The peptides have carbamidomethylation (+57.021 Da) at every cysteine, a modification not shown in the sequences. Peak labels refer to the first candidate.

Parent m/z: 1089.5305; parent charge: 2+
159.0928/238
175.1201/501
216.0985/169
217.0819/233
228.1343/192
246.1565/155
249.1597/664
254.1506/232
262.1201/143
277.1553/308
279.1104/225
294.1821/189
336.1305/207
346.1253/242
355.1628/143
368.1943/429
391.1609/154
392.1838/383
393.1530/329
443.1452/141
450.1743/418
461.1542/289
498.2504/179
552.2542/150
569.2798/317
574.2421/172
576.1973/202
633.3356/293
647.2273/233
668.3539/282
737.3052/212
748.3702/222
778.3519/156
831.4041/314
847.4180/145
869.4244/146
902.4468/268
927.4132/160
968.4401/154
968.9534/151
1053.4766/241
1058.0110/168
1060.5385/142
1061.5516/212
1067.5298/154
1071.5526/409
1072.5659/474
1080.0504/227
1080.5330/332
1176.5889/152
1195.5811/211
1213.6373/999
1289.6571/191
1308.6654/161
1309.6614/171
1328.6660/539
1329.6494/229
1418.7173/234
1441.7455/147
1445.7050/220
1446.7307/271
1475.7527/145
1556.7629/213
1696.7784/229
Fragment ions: y_10 1213.64; a_2 249.16; y_11 1328.67; b_3 392.18; precursor-18^2 1080.53; y_4 569.28; y_6 831.40; b_2 277.16; internal DTED 461.15; y_5 668.35; y_7 902.45; internal DTE 346.13; b_12-18 1329.65; y_13 1556.76; b_6 737.31; y_4-17 552.25; y_12 1441.75
Call: YLDTEDIDPTLAYVQYMK [90%]
Modified residues: none
Precursor error: +10.4 ppm
Intensity explained: 36%
Bonds covered: 10 of 17
Observed mass: 2177.046 Da
Order not shown by the fragments: Y1-L2, T4-E5, P9-L11, Q15-K18

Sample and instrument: The sample is from Bombyx mori. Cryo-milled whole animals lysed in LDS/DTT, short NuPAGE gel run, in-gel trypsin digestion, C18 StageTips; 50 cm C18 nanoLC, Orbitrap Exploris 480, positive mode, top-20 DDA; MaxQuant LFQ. Sample details: material: whole animal; time: pupa, day 3 post-pupation; stage: pupa. Cleavage enzyme: trypsin. The instrument was Orbitrap Exploris 480, and the fragmentation method was HCD.